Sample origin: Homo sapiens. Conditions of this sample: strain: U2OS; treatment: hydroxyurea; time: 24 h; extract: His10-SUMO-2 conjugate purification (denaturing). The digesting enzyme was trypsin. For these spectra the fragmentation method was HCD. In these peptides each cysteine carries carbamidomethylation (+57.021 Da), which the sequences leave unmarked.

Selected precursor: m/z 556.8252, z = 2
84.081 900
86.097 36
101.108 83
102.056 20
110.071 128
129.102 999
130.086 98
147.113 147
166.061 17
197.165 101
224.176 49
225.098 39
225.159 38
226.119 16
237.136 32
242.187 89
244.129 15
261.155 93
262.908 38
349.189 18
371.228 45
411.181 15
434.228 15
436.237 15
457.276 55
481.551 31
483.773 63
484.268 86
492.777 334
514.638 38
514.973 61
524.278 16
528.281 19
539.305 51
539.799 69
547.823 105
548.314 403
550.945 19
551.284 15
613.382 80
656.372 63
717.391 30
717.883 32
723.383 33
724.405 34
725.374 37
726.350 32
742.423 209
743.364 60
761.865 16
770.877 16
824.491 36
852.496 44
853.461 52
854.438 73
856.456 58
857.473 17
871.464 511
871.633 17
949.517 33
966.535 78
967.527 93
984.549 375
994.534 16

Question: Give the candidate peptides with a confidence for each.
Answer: KLEERPVNK (99%)

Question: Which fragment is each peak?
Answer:
147.11 → y1
261.16 → y2
457.28 → y4
613.38 → y5
742.42 → y6
871.46 → y7
436.24 → y7^2
984.55 → y8
492.78 → y8^2
242.19 → b2
371.23 → b3
656.37 → b5
852.50 → b7
966.54 → b8
483.77 → b8^2
129.10 → y1-H2O
130.09 → y1-NH3
244.13 → y2-NH3
724.41 → y6-H2O
853.46 → y7-H2O
854.44 → y7-NH3
967.53 → y8-NH3
484.27 → y8-NH3^2
224.18 → b2-H2O
225.16 → b2-NH3
949.52 → b8-NH3
101.11 → a1
547.82 → prec-H2O^2
548.31 → prec-NH3^2
528.28 → int. LEER
84.08 → K-NH3 immonium
86.10 → L/I immonium
102.06 → E immonium